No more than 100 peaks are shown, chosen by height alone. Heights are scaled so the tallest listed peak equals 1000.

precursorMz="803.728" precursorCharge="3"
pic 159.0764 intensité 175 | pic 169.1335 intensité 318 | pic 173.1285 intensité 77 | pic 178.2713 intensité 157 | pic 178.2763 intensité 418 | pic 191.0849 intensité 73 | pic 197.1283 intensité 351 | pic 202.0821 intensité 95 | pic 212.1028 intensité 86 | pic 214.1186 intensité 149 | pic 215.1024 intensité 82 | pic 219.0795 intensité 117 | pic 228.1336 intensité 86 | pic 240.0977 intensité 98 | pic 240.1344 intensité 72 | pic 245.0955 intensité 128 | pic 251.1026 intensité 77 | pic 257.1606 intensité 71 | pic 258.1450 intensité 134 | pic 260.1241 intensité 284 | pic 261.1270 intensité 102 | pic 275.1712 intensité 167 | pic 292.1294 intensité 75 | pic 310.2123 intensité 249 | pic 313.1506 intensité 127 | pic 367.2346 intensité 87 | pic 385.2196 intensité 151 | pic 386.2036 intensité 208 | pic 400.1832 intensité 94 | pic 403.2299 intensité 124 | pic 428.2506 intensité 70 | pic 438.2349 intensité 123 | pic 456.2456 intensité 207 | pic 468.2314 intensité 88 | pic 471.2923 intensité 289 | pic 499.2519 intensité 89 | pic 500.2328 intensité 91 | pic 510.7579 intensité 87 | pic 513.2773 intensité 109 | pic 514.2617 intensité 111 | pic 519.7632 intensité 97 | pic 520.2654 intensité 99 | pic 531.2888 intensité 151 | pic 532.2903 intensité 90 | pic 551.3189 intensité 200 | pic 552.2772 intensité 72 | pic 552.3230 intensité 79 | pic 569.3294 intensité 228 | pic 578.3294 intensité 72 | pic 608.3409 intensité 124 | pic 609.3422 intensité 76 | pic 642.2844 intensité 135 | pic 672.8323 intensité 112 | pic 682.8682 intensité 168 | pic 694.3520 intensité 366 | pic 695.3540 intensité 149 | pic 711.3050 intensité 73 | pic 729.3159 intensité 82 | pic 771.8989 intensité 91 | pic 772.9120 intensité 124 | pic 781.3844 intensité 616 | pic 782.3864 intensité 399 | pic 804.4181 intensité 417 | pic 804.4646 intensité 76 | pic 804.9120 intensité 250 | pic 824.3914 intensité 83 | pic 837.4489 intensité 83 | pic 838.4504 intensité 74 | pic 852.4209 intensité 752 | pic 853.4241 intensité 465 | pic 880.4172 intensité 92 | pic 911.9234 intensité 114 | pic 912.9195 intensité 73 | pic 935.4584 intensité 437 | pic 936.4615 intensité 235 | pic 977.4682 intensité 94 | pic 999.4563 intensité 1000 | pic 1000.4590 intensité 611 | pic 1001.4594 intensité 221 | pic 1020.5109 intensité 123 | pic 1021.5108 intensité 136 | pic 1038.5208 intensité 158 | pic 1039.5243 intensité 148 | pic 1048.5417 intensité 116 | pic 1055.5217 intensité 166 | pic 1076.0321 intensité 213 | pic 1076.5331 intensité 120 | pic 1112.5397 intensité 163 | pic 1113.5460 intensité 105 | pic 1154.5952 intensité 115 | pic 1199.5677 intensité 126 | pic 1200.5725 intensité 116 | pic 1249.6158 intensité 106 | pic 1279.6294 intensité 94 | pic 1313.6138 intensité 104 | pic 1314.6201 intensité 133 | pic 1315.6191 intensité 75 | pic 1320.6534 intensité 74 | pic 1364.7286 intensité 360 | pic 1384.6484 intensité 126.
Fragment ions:
275.1712	y_2
403.2299	y_3
531.2888	y_4
694.3520	y_5
781.3844	y_6
852.4209	y_7
999.4563	y_8
500.2328	y_8++
1112.5397	y_9
1199.5677	y_10
1313.6138	y_11
1384.6484	y_12
977.4682	y_18++
159.0764	b_2
260.1241	b_3
456.2456	b_5
569.3294	b_6
837.4489	b_9
257.1606	y_2-H2O
258.1450	y_2-NH3
385.2196	y_3-H2O
386.2036	y_3-NH3
513.2773	y_4-H2O
514.2617	y_4-NH3
935.4584	y_8-CH4SO
468.2314	y_8-CH4SO++
1048.5417	y_9-CH4SO
1249.6158	y_11-CH4SO
1320.6534	y_12-CH4SO
911.9234	y_17-H2O++
438.2349	b_5-H2O
551.3189	b_6-H2O
608.3409	b_7-H2O
1279.6294	b_14-H2O
428.2506	a_5
169.1335	int(PV-CO)
191.0849	int(M(+15.99)A-CO)
197.1283	int(PV)
202.0821	int(NS)
212.1028	int(PN)
219.0795	int(M(+15.99)A)
251.1026	int(SY)
261.1270	int(IM(+15.99))
292.1294	int(YQ)
310.2123	int(PVL)
367.2346	int(PVLG)
400.1832	int(PNST)
578.3294	int(PVLGPN)
532.2903	y_4 M+1
552.3230	b_6-H2O M+1
609.3422	b_7-H2O M+1
695.3540	y_5 M+1
782.3864	y_6 M+1
838.4504	b_9 M+1
853.4241	y_7 M+1
936.4615	y_8-CH4SO M+1
1000.4590	y_8 M+1
1001.4594	y_8 M+2
1113.5460	y_9 M+1
1200.5725	y_10 M+1
1314.6201	y_11 M+1
1315.6191	y_11 M+2
Peptide matches:
1) SATPVLGPNSTANSIM(+15.99)ASYQQQK - 99%
Modified residues: oxidation on M16 | Formula: C101H165N29O37S | Share of listed intensity explained: 68% | Bonds covered: 16 of 22 | Measured neutral mass: 2408.162 Da | Specificity: one end was not made by the enzyme | Residues the ladder does not order: S1-A2, P4-V5, G7-N9, S10-T11, Q22-K23

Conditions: Proteins were digested with trypsin. The experiment used Orbitrap Fusion Lumos as its mass spectrometer.